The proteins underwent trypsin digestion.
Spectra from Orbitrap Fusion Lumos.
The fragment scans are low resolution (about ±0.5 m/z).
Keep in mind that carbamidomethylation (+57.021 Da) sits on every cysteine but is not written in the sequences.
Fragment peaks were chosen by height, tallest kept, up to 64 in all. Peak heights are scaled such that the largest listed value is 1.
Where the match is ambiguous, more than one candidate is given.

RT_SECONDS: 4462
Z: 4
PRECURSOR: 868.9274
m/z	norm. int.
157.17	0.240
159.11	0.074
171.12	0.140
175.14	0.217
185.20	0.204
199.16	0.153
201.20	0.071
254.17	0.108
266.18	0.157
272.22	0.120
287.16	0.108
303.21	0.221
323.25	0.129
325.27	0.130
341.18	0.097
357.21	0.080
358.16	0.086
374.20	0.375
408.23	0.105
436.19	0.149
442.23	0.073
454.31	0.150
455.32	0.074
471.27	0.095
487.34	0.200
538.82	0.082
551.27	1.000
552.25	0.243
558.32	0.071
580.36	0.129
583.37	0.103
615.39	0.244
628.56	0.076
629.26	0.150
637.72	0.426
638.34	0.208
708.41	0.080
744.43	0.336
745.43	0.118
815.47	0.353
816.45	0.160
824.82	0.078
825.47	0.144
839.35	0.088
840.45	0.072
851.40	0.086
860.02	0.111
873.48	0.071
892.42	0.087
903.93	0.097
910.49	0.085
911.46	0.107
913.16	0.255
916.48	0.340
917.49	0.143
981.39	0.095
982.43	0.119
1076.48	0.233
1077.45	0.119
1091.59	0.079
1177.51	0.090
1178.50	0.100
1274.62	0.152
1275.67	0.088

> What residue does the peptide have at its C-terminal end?
R, that is, arginine.

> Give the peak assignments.
175.14 -> y1 | 303.21 -> y2 | 374.20 -> y3 | 487.34 -> y4 | 615.39 -> y5 | 744.43 -> y6 | 815.47 -> y7 | 408.23 -> y7(2+) | 916.48 -> y8 | 1076.48 -> y9 | 538.82 -> y9(2+) | 1177.51 -> y10 | 1274.62 -> y11 | 637.72 -> y11(2+) | 185.20 -> b2 | 272.22 -> b3 | 471.27 -> b5 | 558.32 -> b6 | 629.26 -> b7 | 824.82 -> b16(2+) | 873.48 -> b17(2+) | 357.21 -> y3-NH3 | 903.93 -> y17-H2O(2+) | 254.17 -> b3-H2O | 325.27 -> b4-H2O | 454.31 -> b5-NH3 | 157.17 -> a2 or y1-H2O | 913.16 -> y17(2+) or b18-H2O(2+) | 745.43 -> y6 13C | 816.45 -> y7 13C | 917.49 -> y8 13C | 1077.45 -> y9 13C | 1275.67 -> y11 13C

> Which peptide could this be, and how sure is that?
  ALSAQSAQALADHQQQPPAGLDPTCTAEQLAQR - 0.99

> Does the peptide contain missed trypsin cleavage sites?
Missed cleavages: none.

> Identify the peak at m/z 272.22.
m/z 272.22: b3, the first 3 residues (ALS), charge 1+.